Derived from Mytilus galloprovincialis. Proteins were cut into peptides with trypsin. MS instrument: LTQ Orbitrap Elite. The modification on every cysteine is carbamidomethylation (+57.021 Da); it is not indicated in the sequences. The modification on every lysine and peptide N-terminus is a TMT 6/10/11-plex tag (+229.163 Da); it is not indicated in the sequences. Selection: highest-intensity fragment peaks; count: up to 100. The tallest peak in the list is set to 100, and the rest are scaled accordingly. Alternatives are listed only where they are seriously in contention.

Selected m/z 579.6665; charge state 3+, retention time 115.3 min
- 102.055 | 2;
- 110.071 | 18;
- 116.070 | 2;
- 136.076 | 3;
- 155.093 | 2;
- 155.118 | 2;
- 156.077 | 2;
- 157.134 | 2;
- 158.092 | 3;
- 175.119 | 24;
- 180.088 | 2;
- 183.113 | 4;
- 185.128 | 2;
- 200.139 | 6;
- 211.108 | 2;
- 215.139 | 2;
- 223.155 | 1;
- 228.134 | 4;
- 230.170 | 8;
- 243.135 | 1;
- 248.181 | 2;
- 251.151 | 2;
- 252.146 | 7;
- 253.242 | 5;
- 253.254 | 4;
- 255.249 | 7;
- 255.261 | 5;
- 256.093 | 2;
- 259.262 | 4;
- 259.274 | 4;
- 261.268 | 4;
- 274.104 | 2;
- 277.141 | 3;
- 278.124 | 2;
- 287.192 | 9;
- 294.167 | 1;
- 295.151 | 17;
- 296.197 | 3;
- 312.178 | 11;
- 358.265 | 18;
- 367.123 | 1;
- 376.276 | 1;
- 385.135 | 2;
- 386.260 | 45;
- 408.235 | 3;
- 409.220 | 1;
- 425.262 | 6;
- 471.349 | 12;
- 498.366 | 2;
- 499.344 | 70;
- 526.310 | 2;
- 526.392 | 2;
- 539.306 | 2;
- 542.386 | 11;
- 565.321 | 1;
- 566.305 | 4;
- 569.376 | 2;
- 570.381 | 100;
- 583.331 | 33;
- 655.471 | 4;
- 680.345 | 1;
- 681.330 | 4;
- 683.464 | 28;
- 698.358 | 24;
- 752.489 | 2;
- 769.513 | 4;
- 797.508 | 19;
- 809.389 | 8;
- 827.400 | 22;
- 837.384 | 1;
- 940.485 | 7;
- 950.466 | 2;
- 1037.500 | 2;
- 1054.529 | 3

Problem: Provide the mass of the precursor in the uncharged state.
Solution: Mass (neutral) 1735.978 Da, computed as (m/z − 1.00728) × 3.

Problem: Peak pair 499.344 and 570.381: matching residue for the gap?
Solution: Gap 71.037: alanine (A), residue mass 71.037.

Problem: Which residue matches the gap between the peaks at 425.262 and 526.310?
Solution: Taking the difference yields 101.048, in agreement with threonine (T), residue mass 101.048.

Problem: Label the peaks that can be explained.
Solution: y1 +R 175.12 | y2 +H 312.18 | y3 +I 425.26 | y4 +T 526.31 | y5 +G 583.33 | y6 +D 698.36 | y7 +E 827.40 | y8 +L 940.49 | y9 +N 1054.53 | b1 +G 287.19 | b2 +V 386.26 | b3 +I 499.34 | b4 +A 570.38 | b5 +L 683.46 | b6 +N 797.51 | y1-NH3 158.09 | y2-H2O 294.17 | y2-NH3 295.15 | y3-NH3 408.24 | y5-H2O 565.32 | y5-NH3 566.31 | y6-H2O 680.35 | y6-NH3 681.33 | y7-H2O 809.39 | y9-NH3 1037.50 | a2 358.27 | a3 471.35 | a4 542.39 | a5 655.47 | a6 769.51 | int IA-CO 157.13 | int IA 185.13 | int LN-CO 200.14 | int TI 215.14 | int IH-CO 223.16 | int LN 228.13 | int LE 243.14 | int IH 251.15 | int DGT-H2O 256.09 | int DGT 274.10 | int GTIH 409.22 | imm(E) 102.06 | imm(H) 110.07 | tag ion 230.17

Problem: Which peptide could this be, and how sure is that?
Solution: GVIALNLEDGTIHR
Probability: 0.99